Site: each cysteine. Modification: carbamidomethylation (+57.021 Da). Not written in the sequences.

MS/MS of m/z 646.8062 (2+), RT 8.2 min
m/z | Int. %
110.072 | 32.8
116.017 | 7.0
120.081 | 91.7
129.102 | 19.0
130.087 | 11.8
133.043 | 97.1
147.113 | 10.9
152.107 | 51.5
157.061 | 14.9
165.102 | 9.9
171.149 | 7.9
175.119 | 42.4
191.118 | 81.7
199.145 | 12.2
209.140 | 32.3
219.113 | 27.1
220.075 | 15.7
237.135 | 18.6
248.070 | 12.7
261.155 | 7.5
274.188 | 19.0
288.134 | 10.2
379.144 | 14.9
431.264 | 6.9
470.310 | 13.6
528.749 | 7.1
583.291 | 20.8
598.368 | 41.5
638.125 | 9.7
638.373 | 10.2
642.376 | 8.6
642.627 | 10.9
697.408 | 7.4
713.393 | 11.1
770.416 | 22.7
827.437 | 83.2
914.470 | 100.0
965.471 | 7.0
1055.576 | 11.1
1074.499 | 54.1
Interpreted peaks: [(175.119, "y1 +R"), (274.188, "y2 +V"), (470.310, "y3 +K(cr)"), (598.368, "y4 +Q"), (713.393, "y5 +D"), (770.416, "y6 +G"), (827.437, "y7 +G"), (914.470, "y8 +S"), (1074.499, "y9 +C"), (219.113, "b2 +AF"), (379.144, "b3 +C"), (528.749, "y9-H2O(2+)"), (191.118, "a2"), (220.075, "internal CS-CO"), (248.070, "internal CS"), (120.081, "immonium F"), (133.043, "immonium C(cam)")]
Call: AFCSGGDQK(cr)VR
Chance of being right: 99%
Chemical formula: C54H85N17O18S
Calculated monoisotopic mass: 1291.5979 Da
Precursor error: -0.1 ppm
Bond coverage: 9 of 10
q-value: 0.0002
From protein: 1,4-dihydroxy-2-naphthoyl-CoA synthase (menB, P0ABU0)
Organism: Escherichia coli
Neutral mass: 1291.598 Da

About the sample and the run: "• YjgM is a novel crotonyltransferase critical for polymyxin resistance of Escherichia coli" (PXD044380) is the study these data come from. The sample under study is from Escherichia coli. Sample details: material: whole-cell protein; genotype: wild type; extract: crotonyl-lysine peptide enrichment. Peptides were produced with trypsin as the protease. The instrument was Q Exactive, and the fragmentation method was HCD.